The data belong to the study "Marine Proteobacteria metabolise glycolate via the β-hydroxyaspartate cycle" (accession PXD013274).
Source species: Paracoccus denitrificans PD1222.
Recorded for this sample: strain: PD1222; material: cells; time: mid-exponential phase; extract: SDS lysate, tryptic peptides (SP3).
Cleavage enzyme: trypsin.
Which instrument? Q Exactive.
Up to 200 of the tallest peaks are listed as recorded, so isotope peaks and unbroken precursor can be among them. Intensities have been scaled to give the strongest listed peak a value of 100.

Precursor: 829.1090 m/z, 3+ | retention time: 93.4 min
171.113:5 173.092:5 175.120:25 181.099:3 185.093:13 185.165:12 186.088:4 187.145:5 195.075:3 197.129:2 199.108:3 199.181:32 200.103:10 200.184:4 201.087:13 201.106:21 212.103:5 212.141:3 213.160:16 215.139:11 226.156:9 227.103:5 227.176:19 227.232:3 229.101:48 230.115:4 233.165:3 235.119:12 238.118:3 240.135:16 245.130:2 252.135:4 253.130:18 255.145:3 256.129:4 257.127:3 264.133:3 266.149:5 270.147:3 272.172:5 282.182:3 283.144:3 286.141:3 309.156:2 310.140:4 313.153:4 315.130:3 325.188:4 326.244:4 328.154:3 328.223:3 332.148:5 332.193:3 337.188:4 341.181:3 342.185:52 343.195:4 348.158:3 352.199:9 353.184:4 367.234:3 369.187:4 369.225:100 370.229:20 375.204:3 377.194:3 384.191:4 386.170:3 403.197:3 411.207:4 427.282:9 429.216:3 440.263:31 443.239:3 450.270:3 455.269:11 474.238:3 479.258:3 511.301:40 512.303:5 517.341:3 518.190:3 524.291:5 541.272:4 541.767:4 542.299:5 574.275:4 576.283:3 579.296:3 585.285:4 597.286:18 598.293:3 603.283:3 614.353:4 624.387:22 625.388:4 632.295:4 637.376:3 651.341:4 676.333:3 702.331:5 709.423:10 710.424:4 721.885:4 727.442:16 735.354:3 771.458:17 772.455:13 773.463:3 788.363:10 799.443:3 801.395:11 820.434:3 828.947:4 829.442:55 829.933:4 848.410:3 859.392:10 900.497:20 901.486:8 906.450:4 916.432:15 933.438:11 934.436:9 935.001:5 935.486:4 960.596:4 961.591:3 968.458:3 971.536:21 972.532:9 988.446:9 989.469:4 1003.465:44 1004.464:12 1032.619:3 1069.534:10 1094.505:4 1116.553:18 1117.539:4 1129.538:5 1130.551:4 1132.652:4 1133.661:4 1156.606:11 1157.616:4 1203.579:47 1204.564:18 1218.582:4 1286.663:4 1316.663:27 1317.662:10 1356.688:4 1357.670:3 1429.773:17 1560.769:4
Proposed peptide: IVLTQTAPTGFAEGQAEFIAAPPR, 0.99
Chemical formula: C113H177N29O34
Theoretical neutral mass: 2484.3013 Da
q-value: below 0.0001
From protein: DUF721 domain-containing protein (Pden_2096, A1B3U4)
Protein positions: 108-131
Protein's organism: Paracoccus denitrificans
Observed mass: 2484.305 Da
Assigned peaks: 175.120 y1; 185.165 a2; 213.160 b2; 238.118 int(PTG-H2O); 240.135 int(AAP); 252.135 int(TAP-H2O); 255.145 y2-NH3; 256.129 int(PTG); 257.127 int(GQA); 266.149 int(APP); 270.147 int(TAP); 272.172 y2; 315.130 int(EGQ); 326.244 b3; 337.188 int(AAPP); 348.158 int(FAE); 352.199 y3-NH3; 369.225 y3; 370.229 y3 M+1; 386.170 int(AEGQ); 403.197 int(PTGF); 440.263 y4; 474.238 int(PTGFA); 511.301 y5; 512.303 y5 M+1; 603.283 int(PTGFAE); 624.387 y6; 625.388 y6 M+1; 709.423 b7-H2O; 710.424 b7-H2O M+1; 727.442 b7; 771.458 y7; 772.455 y7 M+1; 773.463 y7 M+2; 900.497 y8; 906.450 y18-H2O++; 971.536 y9; 972.532 y9 M+1; 1156.606 y11; 1157.616 y11 M+1; 1356.688 y13; 1560.769 y15